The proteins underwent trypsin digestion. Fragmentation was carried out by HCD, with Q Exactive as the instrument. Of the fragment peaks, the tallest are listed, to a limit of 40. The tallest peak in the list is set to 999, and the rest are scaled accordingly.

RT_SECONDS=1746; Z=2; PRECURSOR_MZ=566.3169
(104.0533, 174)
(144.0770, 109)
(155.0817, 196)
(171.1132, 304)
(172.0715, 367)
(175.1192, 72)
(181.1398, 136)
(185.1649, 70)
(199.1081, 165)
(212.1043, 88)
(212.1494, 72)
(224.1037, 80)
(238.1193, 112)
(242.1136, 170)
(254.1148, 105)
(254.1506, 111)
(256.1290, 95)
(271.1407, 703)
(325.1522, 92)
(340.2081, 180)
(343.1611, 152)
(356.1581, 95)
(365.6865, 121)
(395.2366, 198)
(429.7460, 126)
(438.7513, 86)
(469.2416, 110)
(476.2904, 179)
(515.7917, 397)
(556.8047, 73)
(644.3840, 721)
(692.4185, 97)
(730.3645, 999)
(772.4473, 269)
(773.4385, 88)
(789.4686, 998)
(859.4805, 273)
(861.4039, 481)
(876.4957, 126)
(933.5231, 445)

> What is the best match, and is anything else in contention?
#1 TPGSPGNLQVR[+6.0201] (high, 99%)

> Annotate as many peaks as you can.
181.1398 = y_1; 692.4185 = y_6; 789.4686 = y_7; 395.2366 = y_7++; 876.4957 = y_8; 438.7513 = y_8++; 933.5231 = y_9; 515.7917 = y_10++; 199.1081 = b_2; 256.1290 = b_3; 343.1611 = b_4; 772.4473 = y_7-NH3; 859.4805 = y_8-NH3; 429.7460 = y_8-H2O++; 238.1193 = b_3-H2O; 325.1522 = b_4-H2O; 171.1132 = a_2; 144.0770 = internal GN-CO; 155.0817 = internal PG; 172.0715 = internal GN; 224.1037 = internal PGS-H2O; 242.1136 = internal PGS; 356.1581 = internal SPGN

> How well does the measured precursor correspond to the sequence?
Taking 566.3143 as the calculated m/z, the error equals +4.7 ppm.

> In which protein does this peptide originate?
Glutaminyl-peptide cyclotransferase-like protein (QPCTL, Q9NXS2), residues 106 to 116.

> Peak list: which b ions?
b2, b3 and b4.

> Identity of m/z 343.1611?
The ion b_4 accounts for m/z 343.1611: the first 4 residues (TPGS), charge 1+.